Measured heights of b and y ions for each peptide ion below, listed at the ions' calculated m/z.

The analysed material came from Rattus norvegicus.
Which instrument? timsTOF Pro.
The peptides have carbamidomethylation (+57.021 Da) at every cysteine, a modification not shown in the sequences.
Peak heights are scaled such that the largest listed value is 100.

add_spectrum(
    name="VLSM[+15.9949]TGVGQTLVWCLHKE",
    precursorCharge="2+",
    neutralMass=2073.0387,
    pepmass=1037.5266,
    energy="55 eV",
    peaks=[(413.2143,72.95,"y3"),(548.2748,74.32,"b5"),(605.2963,58.11,"b6"),(686.3290,100.00,"y5"),(872.4083,89.21,"y6"),(889.4448,64.84,"b9"),(971.4767,62.16,"y7"),(1084.5608,35.13,"y8"),(1185.6085,43.24,"y9"),(1202.6449,68.90,"b12"),(1313.6671,12.16,"y10"),(1370.6885,12.16,"y11"),(1526.7784,39.18,"y13")]
)

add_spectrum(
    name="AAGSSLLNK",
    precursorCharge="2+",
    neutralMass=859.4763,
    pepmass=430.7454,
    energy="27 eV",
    peaks=[(200.1030,66.46,"b3"),(261.1557,50.34,"y2"),(374.2398,36.35,"y3"),(487.3239,25.88,"y4"),(574.3559,83.94,"y5"),(661.3879,19.58,"y6"),(718.4094,39.87,"y7"),(789.4465,100.00,"y8")]
)

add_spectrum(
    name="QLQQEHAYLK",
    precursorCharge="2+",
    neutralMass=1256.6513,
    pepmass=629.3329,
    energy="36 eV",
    peaks=[(242.1499,67.38,"b2"),(370.2085,57.47,"b3"),(423.2602,32.62,"y3"),(494.2973,32.62,"y4"),(631.3562,100.00,"y5"),(760.3988,68.80,"y6"),(835.4057,46.80,"b7"),(888.4574,57.47,"y7"),(998.4690,17.02,"b8"),(1016.5160,29.79,"y8"),(1129.6000,7.80,"y9")]
)